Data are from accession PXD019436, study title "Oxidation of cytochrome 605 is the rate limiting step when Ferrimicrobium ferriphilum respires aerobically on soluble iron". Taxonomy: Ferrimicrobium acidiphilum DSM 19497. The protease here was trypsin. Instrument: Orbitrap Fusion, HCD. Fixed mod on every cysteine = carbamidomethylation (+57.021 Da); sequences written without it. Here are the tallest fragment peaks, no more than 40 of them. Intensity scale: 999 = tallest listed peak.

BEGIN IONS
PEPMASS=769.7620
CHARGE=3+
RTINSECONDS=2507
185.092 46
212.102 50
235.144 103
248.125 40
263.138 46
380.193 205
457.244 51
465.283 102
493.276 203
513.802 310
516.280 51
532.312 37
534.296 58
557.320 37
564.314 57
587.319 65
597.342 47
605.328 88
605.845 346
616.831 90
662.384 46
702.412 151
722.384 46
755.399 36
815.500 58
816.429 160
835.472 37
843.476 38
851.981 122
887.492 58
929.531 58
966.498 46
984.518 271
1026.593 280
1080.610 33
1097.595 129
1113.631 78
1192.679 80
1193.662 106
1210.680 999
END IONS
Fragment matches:
| m/z | ion |
|---|---|
| 1210.680 | y12 |
| 605.845 | y12(2+) |
| 513.802 | y10(2+) |
| 1026.593 | y10 |
| 984.518 | b11 |
| 380.193 | int. PGGPA |
| 493.276 | int. PGGPAI |
| 816.429 | b9 |
| 702.412 | y7 |
| 1097.595 | b12 |
| 851.981 | y18(2+) |
| 1193.662 | y12-17 |
| 235.144 | a2 |
| 465.283 | y9(2+) |
| 605.328 | b6 |
| 1192.679 | y12-18 |
| 1113.631 | y11 |
| 587.319 | b6-18 |
| 887.492 | y19(2+) |
| 815.500 | y8 |
| 534.296 | b5 |
| 929.531 | y9 |
| 516.280 | b5-18 |
| 212.102 | int. PN |
| 263.138 | b2 |
| 966.498 | b11-18 |
| 185.092 | int. PS |
| 662.384 | y13(2+) |
| 843.476 | y18-17(2+) |
| 557.320 | y11(2+) |
| 532.312 | y5 |
First choice: YVASLAPGGPAIPSPNLGLANLSK (confidence 99%)
Modified residues: none; Elemental formula: C105H171N27O31; Calculated monoisotopic mass: 2306.2634 Da; Explained intensity: 91%; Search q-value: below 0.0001; Organism: Ferrimicrobium acidiphilum; Neutral mass: 2306.264 Da